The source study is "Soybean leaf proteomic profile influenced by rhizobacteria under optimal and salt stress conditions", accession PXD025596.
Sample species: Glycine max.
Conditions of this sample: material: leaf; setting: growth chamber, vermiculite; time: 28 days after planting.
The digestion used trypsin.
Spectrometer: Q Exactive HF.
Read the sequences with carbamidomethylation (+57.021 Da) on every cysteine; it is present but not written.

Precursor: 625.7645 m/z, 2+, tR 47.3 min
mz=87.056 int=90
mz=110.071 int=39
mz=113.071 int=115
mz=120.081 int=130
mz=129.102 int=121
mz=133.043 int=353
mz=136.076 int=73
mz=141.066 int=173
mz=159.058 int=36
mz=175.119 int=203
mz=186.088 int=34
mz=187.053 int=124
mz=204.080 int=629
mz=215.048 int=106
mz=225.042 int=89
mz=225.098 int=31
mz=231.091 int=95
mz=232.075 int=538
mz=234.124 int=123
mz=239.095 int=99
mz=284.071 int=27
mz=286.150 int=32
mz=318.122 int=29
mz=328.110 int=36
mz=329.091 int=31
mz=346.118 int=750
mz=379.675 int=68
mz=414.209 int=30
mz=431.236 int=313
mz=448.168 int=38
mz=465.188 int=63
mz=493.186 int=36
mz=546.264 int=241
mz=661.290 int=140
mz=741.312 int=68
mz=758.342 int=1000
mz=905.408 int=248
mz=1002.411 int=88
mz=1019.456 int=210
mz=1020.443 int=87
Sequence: CANFPDDQQR (0.99)
PTMs: only the fixed ones | Bonds covered: 7 of 9 | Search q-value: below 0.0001 | Protein match: Leucine-rich repeat-containing N-terminal plant-type domain-containing protein (LOC100781948, I1KM30) | Residues: 117-126 | Protein's organism: Glycine max
Interpreted peaks: 175.119 is y1; 431.236 is y3; 546.264 is y4; 661.290 is y5; 758.342 is y6; 379.675 is y6++; 905.408 is y7; 1019.456 is y8; 232.075 is b2; 346.118 is b3; 493.186 is b4; 286.150 is y2-NH3; 414.209 is y3-NH3; 741.312 is y6-NH3; 328.110 is b3-H2O; 329.091 is b3-NH3; 133.043 is a1; 204.080 is a2; 318.122 is a3; 465.188 is a4; 186.088 is internal AN; 87.056 is Imm-N; 120.081 is Imm-F